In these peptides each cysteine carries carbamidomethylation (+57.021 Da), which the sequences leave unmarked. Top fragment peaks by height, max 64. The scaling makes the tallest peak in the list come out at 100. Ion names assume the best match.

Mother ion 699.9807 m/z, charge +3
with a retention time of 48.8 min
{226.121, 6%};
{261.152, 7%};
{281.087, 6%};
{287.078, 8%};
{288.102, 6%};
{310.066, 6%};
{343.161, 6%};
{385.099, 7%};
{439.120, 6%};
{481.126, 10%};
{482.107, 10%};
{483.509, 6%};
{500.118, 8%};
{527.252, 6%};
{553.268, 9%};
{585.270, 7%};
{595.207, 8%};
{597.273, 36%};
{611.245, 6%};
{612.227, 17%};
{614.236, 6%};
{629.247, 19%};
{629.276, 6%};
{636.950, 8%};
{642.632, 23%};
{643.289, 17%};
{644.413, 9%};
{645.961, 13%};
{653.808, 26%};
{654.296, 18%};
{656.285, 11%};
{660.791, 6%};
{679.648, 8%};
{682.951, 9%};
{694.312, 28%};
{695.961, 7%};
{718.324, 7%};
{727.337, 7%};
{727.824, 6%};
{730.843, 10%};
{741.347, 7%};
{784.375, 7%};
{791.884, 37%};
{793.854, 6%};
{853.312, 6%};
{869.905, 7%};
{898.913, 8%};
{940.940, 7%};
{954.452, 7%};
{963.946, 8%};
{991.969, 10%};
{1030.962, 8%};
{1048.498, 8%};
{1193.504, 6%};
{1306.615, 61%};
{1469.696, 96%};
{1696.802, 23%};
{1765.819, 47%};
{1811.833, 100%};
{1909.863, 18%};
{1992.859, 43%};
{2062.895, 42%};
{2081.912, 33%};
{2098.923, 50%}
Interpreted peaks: y2 +NK 261.152 | y4 +YE 553.268 | y9++ 597.273 | y10 +I 1306.615 | y10++ 653.808 | y11 +Y 1469.696 | y12++ +L 791.884 | y13 +N 1696.802 | y15+++ +N[Deamidated]N 642.632 | y16++ +G 991.969 | b6 629.247 | y15-H2O++ 954.452 | b4-NH3 385.099 | b6-H2O 611.245 | b6-NH3 612.227 | p-NH3+++ 694.312
Top hit: DGN[Deamidated]NNLYINHQFNYENK - 45%; else DGNN[Deamidated]NLYINHQFNYENK - 45%
Species: Flavobacterium johnsoniae

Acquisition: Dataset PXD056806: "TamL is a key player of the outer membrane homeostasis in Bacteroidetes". Species: Flavobacterium johnsoniae. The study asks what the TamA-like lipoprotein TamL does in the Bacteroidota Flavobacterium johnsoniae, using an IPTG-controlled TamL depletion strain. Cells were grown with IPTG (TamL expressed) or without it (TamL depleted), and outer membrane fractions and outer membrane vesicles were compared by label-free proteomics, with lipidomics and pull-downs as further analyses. Proteins were proteolysed with trypsin. Run on timsTOF Pro.